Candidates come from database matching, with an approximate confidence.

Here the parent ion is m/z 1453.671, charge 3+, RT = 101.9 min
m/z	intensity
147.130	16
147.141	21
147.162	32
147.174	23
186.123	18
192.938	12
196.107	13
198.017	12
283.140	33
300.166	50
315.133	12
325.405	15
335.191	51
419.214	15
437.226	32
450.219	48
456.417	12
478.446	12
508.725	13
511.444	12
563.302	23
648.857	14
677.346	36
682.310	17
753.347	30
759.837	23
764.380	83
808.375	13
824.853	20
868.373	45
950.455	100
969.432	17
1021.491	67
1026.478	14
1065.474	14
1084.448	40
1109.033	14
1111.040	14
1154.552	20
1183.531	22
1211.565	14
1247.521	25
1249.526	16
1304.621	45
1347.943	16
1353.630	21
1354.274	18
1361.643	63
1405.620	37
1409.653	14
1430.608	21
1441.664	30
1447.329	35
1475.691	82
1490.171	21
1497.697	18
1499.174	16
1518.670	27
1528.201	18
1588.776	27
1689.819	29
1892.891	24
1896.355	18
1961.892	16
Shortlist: {"(+42.01)-NKHM(+15.99)NADTDYSIAEAAFNKGETAMTINGPWAWSNIDTSK as its M+1 isotope": 0.50, "NK(+42.01)HM(+15.99)NADTDYSIAEAAFNKGETAMTINGPWAWSNIDTSK as its M+1 isotope": 0.25, "NKHM(+15.99)NADTDYSIAEAAFNK(+42.01)GETAMTINGPWAWSNIDTSK as its M+1 isotope": 0.15}
Positional isomers that this scan does not fully resolve.
Observed mass: 4357.991 Da (M+1 peak)
Labelled peaks for the first candidate:
147.130	16	?
147.141	21	?
147.162	32	?
147.174	23	?
186.123	18	int KG
192.938	12	?
196.107	13	?
198.017	12	?
283.140	33	?
300.166	50	int NKG
315.133	12	?
325.405	15	?
335.191	51	y3
419.214	15	?
437.226	32	?
450.219	48	y4
456.417	12	?
478.446	12	?
508.725	13	?
511.444	12	?
563.302	23	y5
648.857	14	?
677.346	36	y6
682.310	17	?
753.347	30	?
759.837	23	?
764.380	83	y7
808.375	13	?
824.853	20	b14++
868.373	45	?
950.455	100	y8
969.432	17	b17++
1021.491	67	y9
1026.478	14	?
1065.474	14	?
1084.448	40	?
1109.033	14	?
1111.040	14	?
1154.552	20	?
1183.531	22	b21++
1211.565	14	?
1247.521	25	?
1249.526	16	?
1304.621	45	y11
1347.943	16	?
1353.630	21	?
1354.274	18	?
1361.643	63	y12
1405.620	37	?
1409.653	14	?
1430.608	21	b12-H2O
1441.664	30	?
1447.329	35	precursor-H2O+++
1475.691	82	y13
1490.171	21	b27-H2O++
1497.697	18	?
1499.174	16	b27++
1518.670	27	b28-H2O++
1528.201	18	?
1588.776	27	y14
1689.819	29	y15
1892.891	24	?
1896.355	18	?
1961.892	16	?

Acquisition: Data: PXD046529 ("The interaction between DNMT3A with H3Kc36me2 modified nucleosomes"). Species: Homo sapiens. Experimental condition: material: recombinant DNMT3A1 (1-427) in complex with H3Kc36me2 nucleosomes; treatment: EDC/sulfo-NHS cross-linking; extract: gel bands above DNMT3A1 1-427, tryptic digest. Digestion protease: trypsin. The instrument used was Orbitrap Fusion Lumos.